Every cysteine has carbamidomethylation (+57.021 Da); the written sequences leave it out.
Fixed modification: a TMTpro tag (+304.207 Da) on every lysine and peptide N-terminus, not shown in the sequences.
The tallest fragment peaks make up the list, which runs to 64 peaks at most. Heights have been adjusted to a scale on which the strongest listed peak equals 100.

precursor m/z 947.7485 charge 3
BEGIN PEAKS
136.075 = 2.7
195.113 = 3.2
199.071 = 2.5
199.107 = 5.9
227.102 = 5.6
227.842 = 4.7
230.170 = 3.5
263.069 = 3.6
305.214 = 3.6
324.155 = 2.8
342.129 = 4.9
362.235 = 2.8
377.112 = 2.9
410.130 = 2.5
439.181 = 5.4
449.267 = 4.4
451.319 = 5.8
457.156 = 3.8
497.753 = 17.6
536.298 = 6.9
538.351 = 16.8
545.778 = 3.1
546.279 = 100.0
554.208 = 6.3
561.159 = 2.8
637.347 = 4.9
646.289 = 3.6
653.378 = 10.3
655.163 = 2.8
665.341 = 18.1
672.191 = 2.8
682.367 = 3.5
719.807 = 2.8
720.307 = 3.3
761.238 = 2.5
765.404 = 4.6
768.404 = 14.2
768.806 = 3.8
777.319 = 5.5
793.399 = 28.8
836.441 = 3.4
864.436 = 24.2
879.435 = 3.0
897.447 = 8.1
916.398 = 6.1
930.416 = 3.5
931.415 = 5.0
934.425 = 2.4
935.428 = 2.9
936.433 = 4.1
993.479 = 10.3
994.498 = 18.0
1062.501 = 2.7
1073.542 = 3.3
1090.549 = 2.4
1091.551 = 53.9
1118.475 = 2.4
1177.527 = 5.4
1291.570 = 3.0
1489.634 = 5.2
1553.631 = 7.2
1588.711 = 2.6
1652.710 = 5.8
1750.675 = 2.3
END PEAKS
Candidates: {"GSSEQAES(ph)DNM(ox)DVPPEDDSK": "99%"}
Formula: C99[13C]14H180N25[15N]4O51PS; Theoretical neutral mass: 2840.2192 Da; Intensity explained: 83%; Backbone bonds with an ion: 14 of 19; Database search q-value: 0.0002; From protein: Interleukin enhancer-binding factor 3 (ILF3, Q12906); Protein positions: 55-74; Species: Homo sapiens; Precursor neutral mass: 2840.224 Da
Explained peaks:
BEGIN PEAKS
136.075 = 2.7 "none"
195.113 = 3.2 "internal PP"
199.071 = 2.5 "none"
199.107 = 5.9 "internal PE-CO"
227.102 = 5.6 "internal PE"
227.842 = 4.7 "none"
230.170 = 3.5 "none"
263.069 = 3.6 "internal M(ox)D"
305.214 = 3.6 "whole tag"
324.155 = 2.8 "internal PPE"
342.129 = 4.9 "internal PED"
362.235 = 2.8 "b1"
377.112 = 2.9 "internal DNM(ox)"
410.130 = 2.5 "none"
439.181 = 5.4 "internal PPED"
449.267 = 4.4 "b2"
451.319 = 5.8 "y1"
457.156 = 3.8 "internal PEDD"
497.753 = 17.6 "y6 2+"
536.298 = 6.9 "b3"
538.351 = 16.8 "y2"
545.778 = 3.1 "none"
546.279 = 100.0 "y7 2+"
554.208 = 6.3 "internal PPEDD"
561.159 = 2.8 "none"
637.347 = 4.9 "a4"
646.289 = 3.6 "none"
653.378 = 10.3 "y3"
655.163 = 2.8 "none"
665.341 = 18.1 "b4"
672.191 = 2.8 "none"
682.367 = 3.5 "none"
719.807 = 2.8 "none"
720.307 = 3.3 "none"
761.238 = 2.5 "none"
765.404 = 4.6 "a5"
768.404 = 14.2 "y4"
768.806 = 3.8 "none"
777.319 = 5.5 "none"
793.399 = 28.8 "b5"
836.441 = 3.4 "a6"
864.436 = 24.2 "b6"
879.435 = 3.0 "y5-H2O"
897.447 = 8.1 "y5"
916.398 = 6.1 "none"
930.416 = 3.5 "none"
931.415 = 5.0 "none"
934.425 = 2.4 "none"
935.428 = 2.9 "none"
936.433 = 4.1 "none"
993.479 = 10.3 "b7"
994.498 = 18.0 "y6"
1062.501 = 2.7 "b8-H3PO4"
1073.542 = 3.3 "y7-H2O"
1090.549 = 2.4 "none"
1091.551 = 53.9 "y7"
1118.475 = 2.4 "none"
1177.527 = 5.4 "b9-H3PO4"
1291.570 = 3.0 "b10-H3PO4"
1489.634 = 5.2 "none"
1553.631 = 7.2 "b12-H3PO4"
1588.711 = 2.6 "none"
1652.710 = 5.8 "b13-H3PO4"
1750.675 = 2.3 "b13"
END PEAKS

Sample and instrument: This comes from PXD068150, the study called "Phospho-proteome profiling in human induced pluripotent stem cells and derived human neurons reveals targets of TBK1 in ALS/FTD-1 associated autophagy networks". Derived from Homo sapiens. The sample: method: TMTpro 18-plex, Orbitrap HCD MS2. The peptides come from proteins digested with trypsin. Fragmentation | HCD.